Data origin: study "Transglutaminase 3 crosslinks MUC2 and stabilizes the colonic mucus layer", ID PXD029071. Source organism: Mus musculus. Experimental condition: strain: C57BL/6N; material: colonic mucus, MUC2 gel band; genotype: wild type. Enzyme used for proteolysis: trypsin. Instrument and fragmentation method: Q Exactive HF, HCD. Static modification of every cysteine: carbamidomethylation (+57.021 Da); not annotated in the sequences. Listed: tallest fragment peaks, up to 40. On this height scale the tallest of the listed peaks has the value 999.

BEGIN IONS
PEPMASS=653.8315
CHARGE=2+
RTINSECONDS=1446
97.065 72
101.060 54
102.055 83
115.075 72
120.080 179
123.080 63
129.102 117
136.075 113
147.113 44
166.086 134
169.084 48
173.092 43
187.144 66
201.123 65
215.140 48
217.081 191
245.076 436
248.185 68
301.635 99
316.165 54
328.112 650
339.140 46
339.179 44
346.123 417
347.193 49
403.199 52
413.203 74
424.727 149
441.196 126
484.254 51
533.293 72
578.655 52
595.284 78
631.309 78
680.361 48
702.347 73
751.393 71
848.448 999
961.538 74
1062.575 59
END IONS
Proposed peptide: DETLPAFSVEAK
Probability correct: 0.99
Calculated mass: 1305.6452 Da | Precursor mass error: +2.4 ppm | Matched intensity: 78% | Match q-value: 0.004 | Protein match: Mucin-2 (Fcgbp, E9Q9C6) | Residues: 89-100 | Taxon: Mus musculus | Precursor neutral mass: 1305.648 Da | Specificity: one end was not made by the enzyme | Order taken from the database: D1-E2, S8-V9, E10-A11
Matched peaks: 102.06 E immonium, 120.08 F immonium, 129.10 y1-H2O, 147.11 y1, 187.14 TL-CO internal, 201.12 y2-NH3, 215.14 TL internal, 217.08 a2, 245.08 b2, 316.17 PAF internal, 328.11 b3-H2O, 346.12 b3, 347.19 y3, 403.20 PAFS internal, 424.73 y8++, 441.20 b4-H2O, 533.29 y5, 631.31 PAFSVE internal, 680.36 y6, 751.39 y7, 848.45 y8, 961.54 y9, 1062.58 y10